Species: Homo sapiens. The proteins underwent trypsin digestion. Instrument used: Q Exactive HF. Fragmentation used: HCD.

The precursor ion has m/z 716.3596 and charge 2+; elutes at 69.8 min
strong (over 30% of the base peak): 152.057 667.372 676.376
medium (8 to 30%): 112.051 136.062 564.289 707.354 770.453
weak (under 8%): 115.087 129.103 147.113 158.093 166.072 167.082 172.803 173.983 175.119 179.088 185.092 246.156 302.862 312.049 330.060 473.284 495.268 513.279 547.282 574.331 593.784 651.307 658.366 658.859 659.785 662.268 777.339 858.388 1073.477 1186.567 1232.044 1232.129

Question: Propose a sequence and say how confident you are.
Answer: [-17.0265]-QQVRS[+79.9663]PVTNIAR 0.99

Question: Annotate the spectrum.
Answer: y1-NH3 158.09; y1 175.12; y2 246.16; y4 473.28; b4 495.27; y9(2+) 547.28; b5-H3PO4 564.29; y5 574.33; b10(2+) 593.78; b5 662.27; precursor-H3PO4(2+) 667.37; precursor-H2O(2+) 707.35; y7 770.45; b7 858.39; b9 1073.48; b10 1186.57

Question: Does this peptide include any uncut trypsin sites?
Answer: The count is 1, after R4.

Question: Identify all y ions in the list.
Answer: y1, y2, y4, y5, y7 and y9.

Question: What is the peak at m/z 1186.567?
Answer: The peak at m/z 1186.567 is assigned to b10, which represents the first 10 residues (QQVRSPVTNI), charge 1+.

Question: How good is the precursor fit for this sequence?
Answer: Computed m/z 716.3588, giving +1.1 ppm error.